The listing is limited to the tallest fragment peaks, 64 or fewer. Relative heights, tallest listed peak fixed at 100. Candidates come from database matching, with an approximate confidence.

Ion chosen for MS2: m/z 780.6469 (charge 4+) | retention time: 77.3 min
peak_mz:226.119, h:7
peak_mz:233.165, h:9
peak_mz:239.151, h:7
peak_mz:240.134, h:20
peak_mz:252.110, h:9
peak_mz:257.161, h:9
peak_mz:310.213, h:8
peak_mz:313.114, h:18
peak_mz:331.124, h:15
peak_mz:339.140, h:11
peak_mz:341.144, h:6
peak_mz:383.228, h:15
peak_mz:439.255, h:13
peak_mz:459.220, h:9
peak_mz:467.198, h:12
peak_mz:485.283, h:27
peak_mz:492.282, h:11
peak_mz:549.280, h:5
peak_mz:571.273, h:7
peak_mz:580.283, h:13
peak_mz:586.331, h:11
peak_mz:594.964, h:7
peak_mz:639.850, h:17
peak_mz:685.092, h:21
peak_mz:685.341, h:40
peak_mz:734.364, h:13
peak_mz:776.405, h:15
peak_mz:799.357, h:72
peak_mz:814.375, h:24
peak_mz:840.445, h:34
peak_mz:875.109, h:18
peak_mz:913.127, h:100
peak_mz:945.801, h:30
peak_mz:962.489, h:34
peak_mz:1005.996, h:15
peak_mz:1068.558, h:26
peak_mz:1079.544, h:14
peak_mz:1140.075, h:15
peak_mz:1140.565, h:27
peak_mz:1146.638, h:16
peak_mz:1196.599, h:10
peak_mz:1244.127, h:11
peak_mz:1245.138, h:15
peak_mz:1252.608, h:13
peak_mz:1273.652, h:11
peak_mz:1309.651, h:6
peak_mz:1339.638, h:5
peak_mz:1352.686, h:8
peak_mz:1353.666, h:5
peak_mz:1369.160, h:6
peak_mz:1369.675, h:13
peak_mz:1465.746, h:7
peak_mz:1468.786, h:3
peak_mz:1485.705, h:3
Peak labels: 383.228 [y4]; 962.489 [y9]; 1196.599 [y11]; 331.124 [b3]; 459.220 [b4]; 799.357 [b7]; 1252.608 [b11]; 1339.638 [b12]; 734.364 [b13^2]; 571.273 [b15^3]; 1005.996 [b18^2]; 1079.544 [b19^2]; 875.109 [b23^3]; 1369.160 [b24^2]; 913.127 [b24^3]; 1273.652 [y23-H2O^2]; 313.114 [b3-H2O]; 1465.746 [b26-NH3^2]; 776.405 [precursor-NH3^4]; 226.119 [PQ internal]; 252.110 [HN internal]; 257.161 [QK internal]; 339.140 [SHN internal]; 341.144 [PQD internal]; 467.198 [QSHN internal]
Peptide: DSQKPQDPDKLSKEDVLSFIQSHNPLGP
Match confidence: high
Other contenders: none close
Precursor mass error: +0.4 ppm; Cleavages seen: 12 of 27; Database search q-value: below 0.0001; Protein match: Cap-specific mRNA (nucleoside-2'-O-)-methyltransferase 1 (Cmtr1, Q9DBC3); Location: 810-837

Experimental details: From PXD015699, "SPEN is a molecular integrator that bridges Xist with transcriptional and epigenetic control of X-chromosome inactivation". Organism of origin: Mus musculus. The enzyme used for digestion was trypsin. Instrument = Q Exactive HF-X; fragmentation = HCD.